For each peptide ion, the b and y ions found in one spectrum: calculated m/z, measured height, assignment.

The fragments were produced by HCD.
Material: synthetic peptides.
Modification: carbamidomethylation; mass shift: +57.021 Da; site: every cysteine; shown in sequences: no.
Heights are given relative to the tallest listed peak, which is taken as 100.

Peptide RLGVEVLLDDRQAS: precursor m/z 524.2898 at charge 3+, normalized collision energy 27
- 106.05  10 (y1)
- 177.09  4 (y2)
- 278.17  3 (b5(2+))
- 327.70  11 (b6(2+))
- 384.24  12 (b7(2+))
- 402.70  11 (y7(2+))
- 426.28  6 (b4)
- 440.78  2 (b8(2+))
- 459.24  4 (y8(2+))
- 461.25  5 (y4)
- 555.32  49 (b5)
- 576.27  22 (y5)
- 633.86  7 (b11(2+))
- 654.39  100 (b6)
- 691.30  83 (y6)
- 697.89  22 (b12(2+))
- 733.41  27 (b13(2+))
- 767.48  58 (b7)
- 804.38  55 (y7)
- 880.56  2 (b8)
- 917.47  10 (y8)

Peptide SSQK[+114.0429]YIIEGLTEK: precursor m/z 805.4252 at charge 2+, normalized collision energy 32
- 147.11  12 (y1)
- 175.07  3 (b2)
- 276.16  10 (y2)
- 303.13  5 (b3)
- 377.20  35 (y3)
- 411.21  1 (b6(2+))
- 490.29  7 (y4)
- 545.27  15 (b4)
- 547.31  44 (y5)
- 654.36  12 (y10(2+))
- 676.35  52 (y6)
- 708.33  14 (b5)
- 718.39  4 (y11(2+))
- 761.91  2 (y12(2+))
- 789.44  68 (y7)
- 821.42  9 (b6)
- 902.52  70 (y8)
- 934.50  4 (b7)
- 1063.54  3 (b8)
- 1065.58  100 (y9)
- 1120.56  3 (b9)
- 1307.72  24 (y10)

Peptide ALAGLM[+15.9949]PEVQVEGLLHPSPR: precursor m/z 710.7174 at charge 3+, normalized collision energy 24
- 185.13  14 (b2)
- 256.17  5 (b3)
- 313.19  8 (b4)
- 426.27  8 (b5)
- 456.26  10 (y4)
- 573.31  15 (b6)
- 593.32  6 (y5)
- 616.84  2 (y11(2+))
- 666.38  3 (y12(2+))
- 706.40  2 (y6)
- 730.90  2 (y13(2+))
- 779.42  100 (y14(2+))
- 837.95  1 (b16(2+))
- 852.94  32 (y15(2+))
- 876.51  2 (y8)
- 909.48  5 (y16(2+))
- 937.99  15 (y17(2+))
- 973.51  17 (y18(2+))
- 1005.55  2 (y9)
- 1104.62  1 (y10)

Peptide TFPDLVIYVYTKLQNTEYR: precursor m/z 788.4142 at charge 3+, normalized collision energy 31
- 175.12  10 (y1)
- 249.12  38 (b2)
- 338.18  21 (y2)
- 467.22  4 (y3)
- 526.28  8 (y8(2+))
- 568.27  8 (y4)
- 576.80  11 (y9(2+))
- 658.34  32 (y10(2+))
- 682.32  16 (y5)
- 707.87  25 (y11(2+))
- 789.40  100 (y12(2+))
- 810.37  29 (y6)
- 845.94  84 (y13(2+))
- 895.48  38 (y14(2+))
- 923.46  43 (y7)
- 952.02  25 (y15(2+))
- 1009.53  22 (y16(2+))
- 1051.55  19 (y8)
- 1058.06  86 (y17(2+))
- 1152.60  26 (y9)
- 1315.66  39 (y10)
- 1414.73  16 (y11)
- 1577.80  15 (y12)
- 1690.88  5 (y13)

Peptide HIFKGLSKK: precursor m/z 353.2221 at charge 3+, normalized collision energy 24
- 147.11  42 (y1)
- 251.15  100 (b2)
- 263.66  42 (b4(2+))
- 266.68  44 (y5(2+))
- 292.17  15 (b5(2+))
- 348.71  25 (b6(2+))
- 362.24  65 (y3)
- 398.22  49 (b3)
- 404.26  53 (y7(2+))
- 456.28  86 (b8(2+))
- 460.80  46 (y8(2+))
- 475.32  19 (y4)
- 526.31  18 (b4)
- 532.35  94 (y5)
- 583.34  22 (b5)

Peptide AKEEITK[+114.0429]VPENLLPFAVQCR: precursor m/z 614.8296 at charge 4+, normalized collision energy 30
- 175.12  3 (y1)
- 200.14  6 (b2)
- 232.11  1 (y3(2+))
- 281.64  5 (y4(2+))
- 317.16  2 (y5(2+))
- 329.18  2 (b3)
- 335.15  6 (y2)
- 439.22  43 (y7(2+))
- 458.22  4 (b4)
- 463.21  26 (y3)
- 495.76  2 (y8(2+))
- 507.28  2 (b8(2+))
- 562.28  25 (y4)
- 571.31  10 (b5)
- 609.33  1 (y10(2+))
- 620.33  3 (b10(2+))
- 633.31  33 (y5)
- 672.36  6 (b6)
- 677.35  29 (b11(2+))
- 722.37  3 (y12(2+))
- 733.90  42 (b12(2+))
- 780.38  20 (y6)
- 790.44  18 (b13(2+))
- 877.43  100 (y7)
- 912.50  2 (b15(2+))
- 914.49  5 (b7)
- 948.02  2 (b16(2+))
- 990.52  3 (y8)
- 1013.56  15 (b8)

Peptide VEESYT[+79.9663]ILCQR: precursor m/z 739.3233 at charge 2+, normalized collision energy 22
- 175.12  10 (y1)
- 229.12  44 (b2)
- 303.18  13 (y2)
- 358.16  28 (b3)
- 445.19  12 (b4)
- 463.21  72 (y3)
- 560.75  4 (y8(2+))
- 576.29  100 (y4)
- 608.26  12 (b5)
- 625.27  38 (y9(2+))
- 689.38  19 (y5)
- 689.79  13 (y10(2+))
- 870.39  31 (y6)
- 902.35  17 (b7)
- 1015.44  11 (b8)
- 1033.45  22 (y7)
- 1120.49  43 (y8)
- 1249.53  23 (y9)

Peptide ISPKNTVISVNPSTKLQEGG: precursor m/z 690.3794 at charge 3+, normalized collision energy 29
- 133.06  13 (y2)
- 201.12  31 (b2)
- 262.10  7 (y3)
- 370.72  13 (b7(2+))
- 390.16  4 (y4)
- 427.26  7 (b8(2+))
- 458.74  55 (y9(2+))
- 470.78  15 (b9(2+))
- 503.25  4 (y5)
- 515.76  11 (y10(2+))
- 540.31  15 (b5)
- 577.33  3 (b11(2+))
- 631.34  11 (y6)
- 641.36  16 (b6)
- 732.39  19 (y7)
- 740.43  56 (b7)
- 819.42  20 (y8)
- 840.49  7 (b16(2+))
- 853.51  16 (b8)
- 904.52  6 (b17(2+))
- 916.47  100 (y9)
- 935.01  4 (y18(2+))
- 940.55  23 (b9)
- 978.52  3 (y19(2+))
- 1030.52  29 (y10)
- 1039.61  11 (b10)
- 1129.58  3 (y11)
- 1153.66  11 (b11)
- 1216.62  4 (y12)

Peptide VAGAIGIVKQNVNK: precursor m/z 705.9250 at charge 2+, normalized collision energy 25
- 147.11  9 (y1)
- 171.11  7 (b2)
- 228.13  15 (b3)
- 261.16  25 (y2)
- 299.17  46 (b4)
- 360.22  6 (y3)
- 412.26  29 (b5)
- 469.28  20 (b6)
- 474.27  7 (y4)
- 500.30  16 (y9(2+))
- 526.32  3 (b11(2+))
- 556.84  31 (y10(2+))
- 582.36  19 (b7)
- 592.36  11 (y11(2+))
- 602.33  13 (y5)
- 620.87  52 (y12(2+))
- 656.39  35 (y13(2+))
- 681.43  9 (b8)
- 730.42  24 (y6)
- 829.49  47 (y7)
- 937.58  4 (b10)
- 942.57  17 (y8)
- 999.59  100 (y9)
- 1051.63  4 (b11)
- 1112.68  31 (y10)
- 1150.69  22 (b12)
- 1240.74  7 (y12)
- 1264.74  7 (b13)